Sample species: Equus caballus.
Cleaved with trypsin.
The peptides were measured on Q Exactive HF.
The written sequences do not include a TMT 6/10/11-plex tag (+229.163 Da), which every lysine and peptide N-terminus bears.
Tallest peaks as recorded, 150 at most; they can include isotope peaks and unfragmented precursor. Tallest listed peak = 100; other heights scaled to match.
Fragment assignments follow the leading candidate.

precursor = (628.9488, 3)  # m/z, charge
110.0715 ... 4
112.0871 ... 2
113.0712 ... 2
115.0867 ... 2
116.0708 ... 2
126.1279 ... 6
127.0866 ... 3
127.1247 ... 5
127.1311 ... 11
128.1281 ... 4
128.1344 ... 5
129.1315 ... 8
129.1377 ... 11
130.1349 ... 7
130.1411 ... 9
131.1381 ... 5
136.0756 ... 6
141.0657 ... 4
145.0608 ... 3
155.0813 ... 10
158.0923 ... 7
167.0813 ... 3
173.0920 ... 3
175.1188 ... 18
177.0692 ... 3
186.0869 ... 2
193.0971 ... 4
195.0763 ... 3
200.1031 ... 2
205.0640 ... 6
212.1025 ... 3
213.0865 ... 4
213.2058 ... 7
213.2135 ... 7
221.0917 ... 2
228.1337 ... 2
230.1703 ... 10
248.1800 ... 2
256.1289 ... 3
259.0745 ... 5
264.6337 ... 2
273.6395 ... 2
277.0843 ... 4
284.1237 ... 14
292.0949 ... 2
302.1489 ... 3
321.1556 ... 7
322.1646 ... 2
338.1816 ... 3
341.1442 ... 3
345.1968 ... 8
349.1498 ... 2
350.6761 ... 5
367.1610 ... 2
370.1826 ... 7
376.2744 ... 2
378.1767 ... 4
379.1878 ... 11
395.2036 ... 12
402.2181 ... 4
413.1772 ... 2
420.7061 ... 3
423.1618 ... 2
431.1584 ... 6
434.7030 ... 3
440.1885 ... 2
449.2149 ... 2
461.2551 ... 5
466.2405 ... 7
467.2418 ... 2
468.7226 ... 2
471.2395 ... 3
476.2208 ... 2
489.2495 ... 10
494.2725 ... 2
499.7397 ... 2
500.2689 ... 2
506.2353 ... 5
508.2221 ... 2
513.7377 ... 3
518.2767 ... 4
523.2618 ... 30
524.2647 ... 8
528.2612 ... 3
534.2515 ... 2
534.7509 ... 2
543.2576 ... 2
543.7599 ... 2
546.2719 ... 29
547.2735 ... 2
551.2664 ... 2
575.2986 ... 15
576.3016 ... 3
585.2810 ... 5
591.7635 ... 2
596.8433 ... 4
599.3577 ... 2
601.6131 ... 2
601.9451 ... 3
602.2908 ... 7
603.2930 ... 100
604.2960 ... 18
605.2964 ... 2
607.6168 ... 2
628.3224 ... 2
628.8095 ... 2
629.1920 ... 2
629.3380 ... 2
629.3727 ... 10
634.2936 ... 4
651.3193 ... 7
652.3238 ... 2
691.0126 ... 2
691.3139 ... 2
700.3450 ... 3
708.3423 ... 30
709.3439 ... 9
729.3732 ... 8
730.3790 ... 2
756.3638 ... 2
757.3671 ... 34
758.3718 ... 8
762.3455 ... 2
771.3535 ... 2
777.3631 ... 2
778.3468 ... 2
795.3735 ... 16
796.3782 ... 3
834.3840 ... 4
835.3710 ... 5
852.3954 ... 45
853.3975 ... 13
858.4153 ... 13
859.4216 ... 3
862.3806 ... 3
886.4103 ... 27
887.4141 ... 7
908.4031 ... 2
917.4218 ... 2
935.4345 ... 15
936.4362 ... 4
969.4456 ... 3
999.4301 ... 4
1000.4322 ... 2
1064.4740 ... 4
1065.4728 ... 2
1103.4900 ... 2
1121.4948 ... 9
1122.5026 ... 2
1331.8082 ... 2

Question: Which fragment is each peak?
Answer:
y1 +R: 175.1188
y2 +Y: 338.1816
y3 +G: 395.2036
y4 +A: 466.2405
y5 +G: 523.2618
y6 +Q: 651.3193
y7 +G: 708.3423
y8 +S: 795.3735
y9 +G: 852.3954
y10 +M[Oxidation]: 999.4301
b1 +D: 345.1968
b2 +G: 402.2181
b3 +S: 489.2495
b4 +G: 546.2719
b5 +G: 603.2930
b6 +P: 700.3450
b7 +G: 757.3671
b8 +E: 886.4103
y1-NH3: 158.0923
y2-NH3: 321.1556
y3-NH3: 378.1767
y4-NH3: 449.2149
y5-NH3: 506.2353
y6-NH3: 634.2936
y7-NH3: 691.3139
y8-H2O: 777.3631
y8-NH3: 778.3468
y9-H2O: 834.3840
y9-NH3: 835.3710
y10-CH4SO: 935.4345
y11-CH4SO: 1064.4740
y12-CH4SO: 1121.4948
b3-H2O: 471.2395
b4-H2O: 528.2612
b5-H2O: 585.2810
b9-CH4SO: 969.4456
a3: 461.2551
a4: 518.2767
a5: 575.2986
a7: 729.3732
a8: 858.4153
prec-CH4SO+++: 607.6168
int. GP-CO: 127.0866
int. GS: 145.0608
int. GP: 155.0813
int. M[Oxidation]G-CO: 177.0692
int. GQ: 186.0869
int. GY-CO: 193.0971
int. M[Oxidation]G: 205.0640
int. GGP: 212.1025
int. GY: 221.0917
int. EM[Oxidation]-H2O: 259.0745
int. EM[Oxidation]: 277.0843
int. PGE: 284.1237
int. M[Oxidation]GS: 292.0949
int. GPGE: 341.1442
int. GAGY: 349.1498
int. PGEM[Oxidation]: 431.1584
Imm-R-NH3: 112.0871
Imm-Y: 136.0756
whole tag: 230.1703
reporter ion: 126.1279
reporter ion: 127.1247
reporter ion: 127.1311
reporter ion: 128.1281
reporter ion: 128.1344
reporter ion: 129.1315
reporter ion: 129.1377
reporter ion: 130.1349
reporter ion: 130.1411
reporter ion: 131.1381
y4 isotope: 467.2418
y5 isotope: 524.2647
b4 isotope: 547.2735
a5 isotope: 576.3016
b5 isotope: 604.2960
b5 2nd isotope: 605.2964
y6 isotope: 652.3238
y7 isotope: 709.3439
a7 isotope: 730.3790
b7 isotope: 758.3718
y8 isotope: 796.3782
y9 isotope: 853.3975
a8 isotope: 859.4216
b8 isotope: 887.4141
y10-CH4SO isotope: 936.4362
y10 isotope: 1000.4322
y11-CH4SO isotope: 1065.4728
y12-CH4SO isotope: 1122.5026

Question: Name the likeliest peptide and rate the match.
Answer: DGSGGPGEM[Oxidation]GSGQGAGYR
Confidence in the match: 0.99

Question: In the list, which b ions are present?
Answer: b1, b2, b3, b4, b5, b6, b7 and b8.

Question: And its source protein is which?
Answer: Immunoglobulin-like and fibronectin type III domain-containing protein 1 (A0A3Q2HDI2), residues 970 to 987; it is shared, with other genes numbering 1.

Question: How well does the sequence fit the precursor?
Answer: The deviation from the calculated m/z of 628.9496 is -1.3 ppm.

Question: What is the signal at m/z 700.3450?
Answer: m/z: 700.3450 | Ion: b6 | Description: the first 6 residues (DGSGGP), charge 1+